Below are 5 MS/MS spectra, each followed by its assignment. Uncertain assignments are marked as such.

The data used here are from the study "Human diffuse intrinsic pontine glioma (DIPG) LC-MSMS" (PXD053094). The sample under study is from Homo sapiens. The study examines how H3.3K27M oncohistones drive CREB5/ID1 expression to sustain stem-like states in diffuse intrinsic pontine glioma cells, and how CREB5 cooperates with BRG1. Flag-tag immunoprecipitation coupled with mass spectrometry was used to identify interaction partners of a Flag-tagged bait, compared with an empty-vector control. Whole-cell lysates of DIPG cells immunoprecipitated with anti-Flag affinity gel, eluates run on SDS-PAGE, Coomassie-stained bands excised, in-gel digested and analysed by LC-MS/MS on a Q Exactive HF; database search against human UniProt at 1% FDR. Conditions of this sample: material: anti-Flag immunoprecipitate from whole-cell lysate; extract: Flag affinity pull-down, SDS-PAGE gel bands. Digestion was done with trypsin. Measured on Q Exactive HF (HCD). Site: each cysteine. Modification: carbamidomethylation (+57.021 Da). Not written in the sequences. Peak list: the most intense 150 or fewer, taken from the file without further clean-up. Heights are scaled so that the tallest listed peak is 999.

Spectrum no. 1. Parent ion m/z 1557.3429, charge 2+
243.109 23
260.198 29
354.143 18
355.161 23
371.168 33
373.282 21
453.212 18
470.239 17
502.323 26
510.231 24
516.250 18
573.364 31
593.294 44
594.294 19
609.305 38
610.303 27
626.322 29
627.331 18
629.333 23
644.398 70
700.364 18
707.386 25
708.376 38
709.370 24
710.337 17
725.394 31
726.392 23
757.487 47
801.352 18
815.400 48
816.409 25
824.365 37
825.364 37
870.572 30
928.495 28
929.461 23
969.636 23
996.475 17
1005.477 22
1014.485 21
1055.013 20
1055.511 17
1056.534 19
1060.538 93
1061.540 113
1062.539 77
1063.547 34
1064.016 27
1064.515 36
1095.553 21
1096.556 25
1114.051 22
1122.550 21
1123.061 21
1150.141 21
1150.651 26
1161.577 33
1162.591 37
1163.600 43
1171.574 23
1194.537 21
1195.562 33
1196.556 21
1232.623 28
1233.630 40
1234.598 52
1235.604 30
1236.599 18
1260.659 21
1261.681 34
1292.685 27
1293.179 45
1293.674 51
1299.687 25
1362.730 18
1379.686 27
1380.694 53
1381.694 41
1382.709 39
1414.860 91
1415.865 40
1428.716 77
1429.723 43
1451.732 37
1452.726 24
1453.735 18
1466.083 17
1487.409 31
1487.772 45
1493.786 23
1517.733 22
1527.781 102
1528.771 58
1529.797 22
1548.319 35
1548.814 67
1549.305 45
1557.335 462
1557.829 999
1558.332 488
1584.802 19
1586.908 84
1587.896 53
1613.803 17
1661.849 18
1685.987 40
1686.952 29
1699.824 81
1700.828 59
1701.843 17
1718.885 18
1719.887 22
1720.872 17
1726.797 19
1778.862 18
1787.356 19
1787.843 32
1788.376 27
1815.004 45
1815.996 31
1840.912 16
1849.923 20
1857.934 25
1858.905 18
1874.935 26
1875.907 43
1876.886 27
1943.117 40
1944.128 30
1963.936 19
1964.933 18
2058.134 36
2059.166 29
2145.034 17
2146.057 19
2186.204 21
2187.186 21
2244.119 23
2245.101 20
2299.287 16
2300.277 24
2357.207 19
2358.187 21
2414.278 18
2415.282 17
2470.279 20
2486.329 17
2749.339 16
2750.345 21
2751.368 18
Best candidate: VLCE(me)LADLQDKEVGDGTTSVVIIAAELLK (strong, 85%)
Mass error: +4.3 ppm
Peak assignments: 1557.829 precursor++ M+1, 1558.332 precursor++ M+2, 1557.335 precursor++, 1527.781 b13+, 1414.860 y14+, 1586.908 y16+, 1699.824 b15+, 1428.716 b12+, 644.398 y6+, 1548.814 precursor-H2O++ M+1, 1700.828 b15+ M+1, 815.400 b7+, 757.487 y7+, 1549.305 precursor-H2O++ M+2, 1815.004 y18+, 1429.723 b12+ M+1, 1415.865 y14+ M+1, 1685.987 y17+, 1943.117 y19+, 2058.134 y20+, 1064.515 b20-H2O++ M+1, 1548.319 precursor-H2O++, 1815.996 y18+ M+1, 573.364 y5+, 1944.128 y19+ M+1, 870.572 y8+, 260.198 y2+, 928.495 b8+, 1064.016 b20-H2O++, 1150.651 y22++ M+1, 502.323 y4+, 816.409 b7+ M+1, 1299.687 b11+, 2300.277 y22+ M+1, 629.333 b5+, 929.461 b17++, 969.636 y9+, 1171.574 b10+, 2244.119 b21+, 1114.051 b21-NH3++, 373.282 y3+, 1122.550 b21++, 1123.061 b21++ M+1, 1150.141 y22++, 1014.485 b19-H2O++, 2186.204 y21+, 2470.279 b23+, 1056.534 b9+, 1584.802 b14+, 2357.207 b22+, 2414.278 y23+, 700.364 b6+, 1362.730 y26-NH3++, 516.250 b4+, 2145.034 b20+, 1701.843 b15+ M+2, 2415.282 y23+ M+1, 2299.287 y22+

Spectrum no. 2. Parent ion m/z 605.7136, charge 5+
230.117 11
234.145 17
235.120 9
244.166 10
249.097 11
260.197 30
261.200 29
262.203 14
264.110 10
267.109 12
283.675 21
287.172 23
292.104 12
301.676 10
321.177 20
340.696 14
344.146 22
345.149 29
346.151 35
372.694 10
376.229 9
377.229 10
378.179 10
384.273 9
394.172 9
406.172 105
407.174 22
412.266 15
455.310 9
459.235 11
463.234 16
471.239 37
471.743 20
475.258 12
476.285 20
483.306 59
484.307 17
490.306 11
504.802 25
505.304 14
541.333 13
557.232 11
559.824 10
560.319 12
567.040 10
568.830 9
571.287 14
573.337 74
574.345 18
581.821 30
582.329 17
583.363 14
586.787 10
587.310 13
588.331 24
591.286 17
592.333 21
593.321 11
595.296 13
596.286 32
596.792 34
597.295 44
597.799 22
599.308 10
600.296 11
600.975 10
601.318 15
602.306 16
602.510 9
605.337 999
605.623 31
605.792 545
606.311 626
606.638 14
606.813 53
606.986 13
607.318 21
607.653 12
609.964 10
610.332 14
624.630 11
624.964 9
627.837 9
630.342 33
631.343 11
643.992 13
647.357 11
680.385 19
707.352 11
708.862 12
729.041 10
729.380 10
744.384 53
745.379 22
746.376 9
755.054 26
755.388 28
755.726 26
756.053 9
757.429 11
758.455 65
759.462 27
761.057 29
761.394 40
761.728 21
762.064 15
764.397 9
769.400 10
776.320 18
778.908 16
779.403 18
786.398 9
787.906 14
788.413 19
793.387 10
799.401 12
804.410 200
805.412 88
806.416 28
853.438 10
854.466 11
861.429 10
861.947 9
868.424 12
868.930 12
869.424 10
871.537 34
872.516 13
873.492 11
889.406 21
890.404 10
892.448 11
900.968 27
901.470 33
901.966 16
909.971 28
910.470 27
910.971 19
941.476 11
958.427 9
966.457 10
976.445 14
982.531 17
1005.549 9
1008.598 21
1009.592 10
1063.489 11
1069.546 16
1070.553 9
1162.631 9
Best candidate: VRGVAM(ox)NPVEHPFGGGNH(ox)QHIGKPSTIR (moderate, 65%)
Peak assignments: 573.337 y5+, 758.455 y7+, 483.306 b5+, 744.384 b7+, 761.394 y21+++ M+1, 871.537 y8+, 630.342 b6+, 901.470 y17-H2O++ M+1, 761.057 y21+++, 909.971 y17++, 900.968 y17-H2O++, 910.470 y17++ M+1, 759.462 y7+ M+1, 504.802 y9++, 287.172 y5++, 761.728 y21+++ M+2, 1008.598 y9+, 476.285 y4+, 910.971 y17++ M+2, 788.413 y15++ M+1, 680.385 b7-CH4SO+, 574.345 y5+ M+1, 779.403 y15-NH3++, 484.307 b5+ M+1, 901.966 y17-H2O++ M+2, 778.908 y15-H2O++, 463.234 internal PVEH, 602.306 precursor-NH3^5, 1069.546 b10+, 762.064 y21+++ M+3, 412.266 b4+, 787.906 y15++, 505.304 y9++ M+1, 595.296 b11-NH3++, 868.930 b17++ M+1, 560.319 y10-NH3++, 868.424 b17++, 631.343 b6+ M+1, 707.352 internal PVEHPF, 372.694 b7++, 559.824 y10-H2O++, 1070.553 b10+ M+1, 455.310 a5+, 384.273 a4+, 1005.549 b10-CH4SO+, 568.830 y10++, 602.510 precursor-NH3^5 M+1

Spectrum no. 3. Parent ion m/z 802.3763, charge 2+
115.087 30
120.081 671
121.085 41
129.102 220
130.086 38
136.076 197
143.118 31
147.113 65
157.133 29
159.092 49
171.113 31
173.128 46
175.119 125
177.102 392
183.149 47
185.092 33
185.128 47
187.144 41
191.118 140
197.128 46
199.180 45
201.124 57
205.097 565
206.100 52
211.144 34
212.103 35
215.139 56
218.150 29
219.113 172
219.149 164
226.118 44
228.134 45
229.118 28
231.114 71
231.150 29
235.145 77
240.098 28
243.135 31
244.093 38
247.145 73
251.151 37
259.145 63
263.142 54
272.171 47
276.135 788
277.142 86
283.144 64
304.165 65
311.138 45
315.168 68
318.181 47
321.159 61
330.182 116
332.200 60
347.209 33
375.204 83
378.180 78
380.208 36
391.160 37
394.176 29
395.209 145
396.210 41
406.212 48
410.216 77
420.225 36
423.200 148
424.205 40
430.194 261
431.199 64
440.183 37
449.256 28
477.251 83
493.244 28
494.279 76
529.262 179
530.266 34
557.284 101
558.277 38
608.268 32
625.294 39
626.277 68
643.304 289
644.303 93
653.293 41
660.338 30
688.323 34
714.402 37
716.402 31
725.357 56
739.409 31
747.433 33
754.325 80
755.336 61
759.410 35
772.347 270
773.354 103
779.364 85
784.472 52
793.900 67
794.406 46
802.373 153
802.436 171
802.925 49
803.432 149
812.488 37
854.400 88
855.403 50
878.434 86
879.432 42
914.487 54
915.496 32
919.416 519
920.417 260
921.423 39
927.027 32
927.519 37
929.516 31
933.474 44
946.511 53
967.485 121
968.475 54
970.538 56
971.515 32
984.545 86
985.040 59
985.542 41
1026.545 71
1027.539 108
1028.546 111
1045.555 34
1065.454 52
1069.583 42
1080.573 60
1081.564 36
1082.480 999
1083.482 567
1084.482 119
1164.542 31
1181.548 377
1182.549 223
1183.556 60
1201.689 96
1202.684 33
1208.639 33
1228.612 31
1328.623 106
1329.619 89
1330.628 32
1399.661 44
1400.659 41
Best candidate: GFAFVYFENVDD(-h2o)AK (moderate, 80%); alternatively GFAFVYFENVD(-h2o)DAK (very weak, 10%)
These differ only in where the modification sits.
Peak assignments, taking the likeliest candidate: 1082.480 y9+, 276.135 b3+, 120.081 immonium F, 1083.482 y9+ M+1, 205.097 b2+, 919.416 y8+, 177.102 a2+, 1181.548 y10+, 643.304 y6+, 772.347 y7+, 430.194 y4+, 920.417 y8+ M+1, 1182.549 y10+ M+1, 129.102 y1-H2O+, 136.076 immonium Y, 529.262 y5+, 219.113 internal FA, 219.149 internal FV-CO, 802.373 precursor++, 423.200 b4+, 395.209 a4+, 191.118 internal FA-CO, 1084.482 y9+ M+2, 1328.623 y11+, 773.354 y7+ M+1, 644.303 y6+ M+1, 1329.619 y11+ M+1, 247.145 internal FV, 626.277 y6-NH3+, 315.168 y3+, 147.113 y1+, 283.144 internal YF-CO, 431.199 y4+ M+1, 1183.556 y10+ M+2, 201.124 y2-NH3+, 1065.454 y9-NH3+, 206.100 b2+ M+1, 318.181 internal AFV, 311.138 internal YF, 1399.661 y12+, 1400.659 y12+ M+1, 396.210 a4+ M+1, 121.085 immonium F M+1, 424.205 b4+ M+1, 921.423 y8+ M+2, 625.294 y6-H2O+, 130.086 y1-NH3+, 244.093 internal EN, 391.160 internal FEN, 440.183 internal YFE, 530.266 y5+ M+1, 1330.628 y11+ M+2, 218.150 y2+

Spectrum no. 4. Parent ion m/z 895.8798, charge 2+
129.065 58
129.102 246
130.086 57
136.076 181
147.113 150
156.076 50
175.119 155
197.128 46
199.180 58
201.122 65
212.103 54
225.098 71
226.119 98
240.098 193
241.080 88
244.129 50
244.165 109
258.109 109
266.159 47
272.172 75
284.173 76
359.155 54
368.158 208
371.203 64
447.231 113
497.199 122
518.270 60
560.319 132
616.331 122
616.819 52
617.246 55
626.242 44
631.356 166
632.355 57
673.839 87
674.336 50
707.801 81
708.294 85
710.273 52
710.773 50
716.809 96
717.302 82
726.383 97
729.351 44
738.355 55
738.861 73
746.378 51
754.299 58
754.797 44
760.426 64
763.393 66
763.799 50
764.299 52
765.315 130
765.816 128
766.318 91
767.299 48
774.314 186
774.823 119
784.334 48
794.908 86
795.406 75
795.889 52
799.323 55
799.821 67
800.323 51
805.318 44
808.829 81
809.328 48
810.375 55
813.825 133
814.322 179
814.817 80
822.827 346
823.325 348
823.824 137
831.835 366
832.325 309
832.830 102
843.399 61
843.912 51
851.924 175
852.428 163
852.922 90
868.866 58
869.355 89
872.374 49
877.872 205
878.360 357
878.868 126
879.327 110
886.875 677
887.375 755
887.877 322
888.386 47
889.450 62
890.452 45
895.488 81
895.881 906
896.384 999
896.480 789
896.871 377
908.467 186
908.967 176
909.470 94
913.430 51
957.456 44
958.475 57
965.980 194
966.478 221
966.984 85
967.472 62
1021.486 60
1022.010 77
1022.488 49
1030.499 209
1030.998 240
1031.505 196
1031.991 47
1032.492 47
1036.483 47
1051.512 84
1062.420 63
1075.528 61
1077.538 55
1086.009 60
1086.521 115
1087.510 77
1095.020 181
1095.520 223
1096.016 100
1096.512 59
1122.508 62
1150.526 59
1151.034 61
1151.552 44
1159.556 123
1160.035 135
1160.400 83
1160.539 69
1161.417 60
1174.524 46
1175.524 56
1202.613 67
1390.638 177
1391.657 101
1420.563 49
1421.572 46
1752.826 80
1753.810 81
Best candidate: KDDEENYLDLFSHK plus a calcium ion in place of two protons (+37.947 Da), site not determined (strong, 90%)
Peak assignments: 896.384 precursor++ M+1, 895.881 precursor++, 887.375 precursor-H2O++ M+1, 886.875 precursor-H2O++, 831.835 y13++, 823.325 b13++ M+1, 822.827 b13++, 887.877 precursor-H2O++ M+2, 129.102 y1-H2O+, 774.314 y12++, 136.076 immonium Y, 814.322 b13-NH3++, 631.356 y5+, 147.113 y1+, 823.824 b13++ M+2, 813.825 b13-H2O++, 765.315 y12-H2O++, 765.816 y12-H2O++ M+1, 226.119 b2-H2O+, 716.809 y11++, 766.318 y12-H2O++ M+2, 708.294 y11-NH3++, 1160.400 b9+, 707.801 y11-H2O++, 814.817 b13-NH3++ M+1, 284.173 y2+, 371.203 y3+, 518.270 y4+, 754.299 b12++, 632.355 y5+ M+1, 130.086 y1-NH3+, 1175.524 y9+ M+1, 617.246 b5+, 359.155 b3+, 244.129 b2+, 1420.563 b11+, 784.334 y6+, 767.299 y6-NH3+, 888.386 precursor-H2O++ M+3, 266.159 y2-H2O+, 1174.524 y9+, 1421.572 b11+ M+1, 754.797 b12++ M+1

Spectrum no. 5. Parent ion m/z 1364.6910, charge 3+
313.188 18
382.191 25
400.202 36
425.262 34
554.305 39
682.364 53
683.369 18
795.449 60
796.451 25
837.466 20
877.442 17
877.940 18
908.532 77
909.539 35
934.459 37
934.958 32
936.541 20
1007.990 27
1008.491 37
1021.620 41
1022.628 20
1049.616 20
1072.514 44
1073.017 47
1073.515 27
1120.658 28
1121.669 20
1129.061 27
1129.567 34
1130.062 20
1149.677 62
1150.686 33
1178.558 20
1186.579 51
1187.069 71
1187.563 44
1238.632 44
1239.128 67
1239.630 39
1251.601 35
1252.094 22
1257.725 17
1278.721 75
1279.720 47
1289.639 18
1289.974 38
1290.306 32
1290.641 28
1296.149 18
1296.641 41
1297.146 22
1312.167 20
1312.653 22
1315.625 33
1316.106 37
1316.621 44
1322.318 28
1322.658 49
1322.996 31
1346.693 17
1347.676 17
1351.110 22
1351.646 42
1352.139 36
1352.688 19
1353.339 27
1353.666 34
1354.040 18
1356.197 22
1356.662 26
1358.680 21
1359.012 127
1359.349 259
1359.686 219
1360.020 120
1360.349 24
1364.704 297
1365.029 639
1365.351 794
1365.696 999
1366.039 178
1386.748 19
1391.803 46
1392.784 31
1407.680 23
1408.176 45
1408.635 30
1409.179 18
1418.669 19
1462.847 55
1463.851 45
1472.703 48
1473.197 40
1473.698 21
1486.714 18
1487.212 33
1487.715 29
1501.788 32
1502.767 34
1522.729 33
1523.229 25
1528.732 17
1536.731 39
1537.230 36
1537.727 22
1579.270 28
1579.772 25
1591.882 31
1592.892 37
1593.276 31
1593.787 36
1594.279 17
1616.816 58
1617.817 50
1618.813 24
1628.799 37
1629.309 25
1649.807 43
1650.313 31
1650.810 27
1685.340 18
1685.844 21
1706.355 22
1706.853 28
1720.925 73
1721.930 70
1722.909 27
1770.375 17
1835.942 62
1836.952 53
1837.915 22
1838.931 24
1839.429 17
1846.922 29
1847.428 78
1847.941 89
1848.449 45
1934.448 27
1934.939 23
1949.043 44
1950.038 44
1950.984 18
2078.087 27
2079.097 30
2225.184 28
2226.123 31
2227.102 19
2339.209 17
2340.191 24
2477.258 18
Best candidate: K(me)PCPVQIVLAHEDDHNFELDEEALEQILLQEHIR (strong, 90%)
Mass error: +2.2 ppm
Peak assignments: 1359.349 precursor-NH3+++ M+1, 1359.686 precursor-NH3+++ M+2, 1359.012 precursor-NH3+++, 1360.020 precursor-NH3+++ M+3, 1847.941 y31++ M+2, 1847.428 y31++ M+1, 908.532 y7+, 1278.721 y10+, 1720.925 y14+, 1721.930 y14+ M+1, 1239.128 y20++ M+1, 1149.677 y9+, 1835.942 y15+, 795.449 y6+, 1616.816 b14+, 1462.847 y12+, 682.364 y5+, 1836.952 y15+ M+1, 1186.579 b20++, 1617.817 b14+ M+1, 1073.017 b18++ M+1, 1279.720 y10+ M+1, 1391.803 y11+, 1408.176 b24++ M+1, 1463.851 y12+ M+1, 1848.449 y31++ M+3, 1072.514 b18++, 1949.043 y16+, 1950.038 y16+ M+1, 1238.632 y20++, 1296.641 y21++ M+1, 1021.620 y8+, 1239.630 y20++ M+2, 554.305 y4+, 934.459 b16++, 1592.892 y13+ M+1, 1008.491 b17++ M+1, 400.202 b3+, 909.539 y7+ M+1, 425.262 y3+, 1129.567 b19++ M+1, 1487.212 y24++ M+1, 1315.625 b22++, 1150.686 y9+ M+1, 1501.788 b13+, 934.958 b16++ M+1, 1591.882 y13+, 2079.097 y17+ M+1, 1846.922 y31++, 1487.715 y24++ M+2, 1120.658 b10+, 2225.184 y18+, 1073.515 b18++ M+2, 1007.990 b17++, 2078.087 y17+, 1129.061 b19++, 382.191 b3-H2O+, 796.451 y6+ M+1, 1618.813 b14+ M+2, 1407.680 b24++, 1297.146 y21++ M+2, 1837.915 y31-H2O++, 1358.680 precursor-H2O+++, 1121.669 b10+ M+1, 837.466 b7+, 1130.062 b19++ M+2, 1049.616 b9+, 936.541 b8+, 1022.628 y8+ M+1, 1386.748 b12+, 683.369 y5+ M+1, 1296.149 y21++, 1950.984 b33-NH3++, 1486.714 y24++, 877.940 b15++ M+1, 1257.725 b11+, 2339.209 y19+, 877.442 b15++